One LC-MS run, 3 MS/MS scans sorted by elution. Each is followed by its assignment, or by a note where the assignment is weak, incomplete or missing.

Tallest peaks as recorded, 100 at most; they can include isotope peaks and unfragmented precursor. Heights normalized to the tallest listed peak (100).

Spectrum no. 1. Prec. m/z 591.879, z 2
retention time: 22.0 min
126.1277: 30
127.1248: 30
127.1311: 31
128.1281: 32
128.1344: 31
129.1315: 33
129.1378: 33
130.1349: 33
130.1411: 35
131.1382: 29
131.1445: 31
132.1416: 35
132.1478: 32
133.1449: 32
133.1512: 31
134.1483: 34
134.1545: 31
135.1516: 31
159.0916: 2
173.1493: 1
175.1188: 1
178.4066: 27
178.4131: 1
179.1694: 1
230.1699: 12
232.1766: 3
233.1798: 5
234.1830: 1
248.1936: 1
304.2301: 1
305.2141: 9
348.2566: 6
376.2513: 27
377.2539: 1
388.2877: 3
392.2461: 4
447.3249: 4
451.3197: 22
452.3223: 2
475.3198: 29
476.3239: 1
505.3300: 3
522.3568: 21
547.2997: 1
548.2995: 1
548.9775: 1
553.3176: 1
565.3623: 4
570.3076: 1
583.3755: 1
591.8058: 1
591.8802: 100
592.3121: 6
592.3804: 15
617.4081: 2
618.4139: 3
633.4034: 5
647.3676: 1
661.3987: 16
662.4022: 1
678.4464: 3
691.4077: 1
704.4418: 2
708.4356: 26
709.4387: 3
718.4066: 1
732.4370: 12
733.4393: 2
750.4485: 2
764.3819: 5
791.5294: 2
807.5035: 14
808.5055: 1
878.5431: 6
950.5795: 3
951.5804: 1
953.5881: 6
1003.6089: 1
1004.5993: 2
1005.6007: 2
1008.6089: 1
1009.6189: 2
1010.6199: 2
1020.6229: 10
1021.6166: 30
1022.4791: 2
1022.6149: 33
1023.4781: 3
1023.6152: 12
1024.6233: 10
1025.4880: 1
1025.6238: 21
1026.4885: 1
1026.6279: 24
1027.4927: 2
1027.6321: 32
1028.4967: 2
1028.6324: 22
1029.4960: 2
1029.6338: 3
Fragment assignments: 175.1188 [y1] | 392.2461 [b1] | 505.3300 [b2] | 618.4139 [b3] | 661.3987 [y6-17] | 591.8802 [precursor(2+)] | 305.2141 [tag ion] | 126.1277 [reporter ion] | 127.1248 [reporter ion] | 127.1311 [reporter ion] | 128.1281 [reporter ion] | 128.1344 [reporter ion] | 129.1315 [reporter ion] | 129.1378 [reporter ion] | 130.1349 [reporter ion] | 130.1411 [reporter ion] | 131.1382 [reporter ion] | 131.1445 [reporter ion] | 132.1416 [reporter ion] | 132.1478 [reporter ion] | 133.1449 [reporter ion] | 133.1512 [reporter ion] | 134.1483 [reporter ion] | 134.1545 [reporter ion] | 135.1516 [reporter ion] | 592.3804 [precursor(2+) 13C] | 662.4022 [y6-17 13C]
Proposed sequence: (tmtpro)-SLIPPVPR (prob. 0.80)

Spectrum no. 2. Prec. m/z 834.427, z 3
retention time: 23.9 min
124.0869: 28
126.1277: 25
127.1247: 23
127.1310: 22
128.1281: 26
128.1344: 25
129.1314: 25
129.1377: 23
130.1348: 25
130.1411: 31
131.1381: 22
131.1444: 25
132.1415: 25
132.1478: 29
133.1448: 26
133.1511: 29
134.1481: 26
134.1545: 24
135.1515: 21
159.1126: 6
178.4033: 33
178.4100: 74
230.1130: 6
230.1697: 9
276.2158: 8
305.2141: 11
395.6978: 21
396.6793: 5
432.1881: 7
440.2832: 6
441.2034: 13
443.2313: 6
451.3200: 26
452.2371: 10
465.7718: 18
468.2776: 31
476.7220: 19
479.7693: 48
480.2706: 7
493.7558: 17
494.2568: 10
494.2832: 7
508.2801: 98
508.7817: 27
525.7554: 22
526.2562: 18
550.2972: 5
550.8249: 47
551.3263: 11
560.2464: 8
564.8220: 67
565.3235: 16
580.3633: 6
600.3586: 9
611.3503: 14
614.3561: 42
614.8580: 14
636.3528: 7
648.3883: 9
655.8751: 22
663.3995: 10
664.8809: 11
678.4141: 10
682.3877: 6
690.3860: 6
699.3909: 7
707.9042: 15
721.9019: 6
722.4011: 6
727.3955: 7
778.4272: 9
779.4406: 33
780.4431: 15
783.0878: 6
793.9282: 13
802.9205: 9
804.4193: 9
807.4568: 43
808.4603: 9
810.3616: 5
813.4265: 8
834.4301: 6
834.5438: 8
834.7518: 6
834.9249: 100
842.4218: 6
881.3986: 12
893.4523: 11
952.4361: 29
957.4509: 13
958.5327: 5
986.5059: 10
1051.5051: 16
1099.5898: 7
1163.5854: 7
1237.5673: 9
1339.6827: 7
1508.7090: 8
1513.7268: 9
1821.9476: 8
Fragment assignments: 451.3200 [y1] | 611.3503 [y2] | 682.3877 [y3] | 779.4406 [y4] | 395.6978 [b5(2+)] | 452.2371 [b6(2+)] | 525.7554 [b7(2+)] | 1163.5854 [b8] | 443.2313 [b6-18(2+)] | 986.5059 [b7-64] | 1099.5898 [b8-64] | 834.4301 [precursor(3+)] | 305.2141 [tag ion] | 126.1277 [reporter ion] | 127.1247 [reporter ion] | 127.1310 [reporter ion] | 128.1281 [reporter ion] | 128.1344 [reporter ion] | 129.1314 [reporter ion] | 129.1377 [reporter ion] | 130.1348 [reporter ion] | 130.1411 [reporter ion] | 131.1381 [reporter ion] | 131.1444 [reporter ion] | 132.1415 [reporter ion] | 132.1478 [reporter ion] | 133.1448 [reporter ion] | 133.1511 [reporter ion] | 134.1481 [reporter ion] | 134.1545 [reporter ion] | 135.1515 [reporter ion] | 526.2562 [b7(2+) 13C] | 780.4431 [y4 13C]
Proposed sequence: (tmtpro)-GGHM(ox)SLM(ox)LPGYNQPAC(cam)K(tmtpro) (prob. 0.90)

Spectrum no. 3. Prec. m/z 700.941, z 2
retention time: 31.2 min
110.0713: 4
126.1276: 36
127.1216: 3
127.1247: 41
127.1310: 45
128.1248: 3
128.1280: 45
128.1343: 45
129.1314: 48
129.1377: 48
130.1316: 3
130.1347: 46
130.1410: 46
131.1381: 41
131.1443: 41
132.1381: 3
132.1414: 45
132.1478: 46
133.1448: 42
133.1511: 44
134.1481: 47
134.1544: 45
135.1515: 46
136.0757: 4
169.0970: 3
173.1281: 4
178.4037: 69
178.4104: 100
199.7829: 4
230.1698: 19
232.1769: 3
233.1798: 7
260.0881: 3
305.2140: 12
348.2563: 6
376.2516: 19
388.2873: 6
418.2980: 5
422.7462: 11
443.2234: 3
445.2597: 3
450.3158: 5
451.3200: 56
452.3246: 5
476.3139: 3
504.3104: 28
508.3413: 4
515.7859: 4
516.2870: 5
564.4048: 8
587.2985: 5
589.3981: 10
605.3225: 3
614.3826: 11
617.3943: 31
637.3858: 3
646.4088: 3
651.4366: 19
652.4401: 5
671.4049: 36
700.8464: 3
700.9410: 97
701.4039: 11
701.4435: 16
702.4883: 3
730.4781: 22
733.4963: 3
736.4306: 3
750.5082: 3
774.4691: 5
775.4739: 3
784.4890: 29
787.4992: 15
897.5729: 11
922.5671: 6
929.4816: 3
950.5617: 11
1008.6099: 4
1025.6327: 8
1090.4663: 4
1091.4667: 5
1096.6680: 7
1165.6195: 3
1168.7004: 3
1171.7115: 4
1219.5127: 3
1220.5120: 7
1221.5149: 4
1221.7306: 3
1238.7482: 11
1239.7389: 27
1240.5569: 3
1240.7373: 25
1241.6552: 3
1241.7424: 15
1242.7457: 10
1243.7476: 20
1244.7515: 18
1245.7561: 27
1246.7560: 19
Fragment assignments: 451.3200 [y1] | 614.3826 [y2] | 671.4049 [y3] | 784.4890 [y4] | 897.5729 [y5] | 1025.6327 [y6] | 376.2516 [b1] | 504.3104 [b2] | 617.3943 [b3] | 730.4781 [b4] | 787.4992 [b5] | 950.5617 [b6] | 1008.6099 [y6-17] | 348.2563 [a1] | 476.3139 [a2] | 589.3981 [a3] | 702.4883 [a4] | 922.5671 [a6] | 700.9410 [precursor(2+)] | 136.0757 [Imm-Y] | 305.2140 [tag ion] | 126.1276 [reporter ion] | 127.1216 [reporter ion] | 127.1247 [reporter ion] | 127.1310 [reporter ion] | 128.1248 [reporter ion] | 128.1280 [reporter ion] | 128.1343 [reporter ion] | 129.1314 [reporter ion] | 129.1377 [reporter ion] | 130.1316 [reporter ion] | 130.1347 [reporter ion] | 130.1410 [reporter ion] | 131.1381 [reporter ion] | 131.1443 [reporter ion] | 132.1381 [reporter ion] | 132.1414 [reporter ion] | 132.1478 [reporter ion] | 133.1448 [reporter ion] | 133.1511 [reporter ion] | 134.1481 [reporter ion] | 134.1544 [reporter ion] | 135.1515 [reporter ion] | 452.3246 [y1 13C] | 701.4435 [precursor(2+) 13C]
Proposed sequence: (tmtpro)-AQILGYK(tmtpro) (prob. 0.99)

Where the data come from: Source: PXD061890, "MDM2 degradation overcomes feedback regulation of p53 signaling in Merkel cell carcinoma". Material from Homo sapiens was analysed. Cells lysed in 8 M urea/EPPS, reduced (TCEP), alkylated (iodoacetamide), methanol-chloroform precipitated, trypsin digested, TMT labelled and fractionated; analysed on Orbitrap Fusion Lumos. Proteins were cut into peptides with trypsin. The fragmentation method was HCD, and the measurements were made on Orbitrap Fusion Lumos.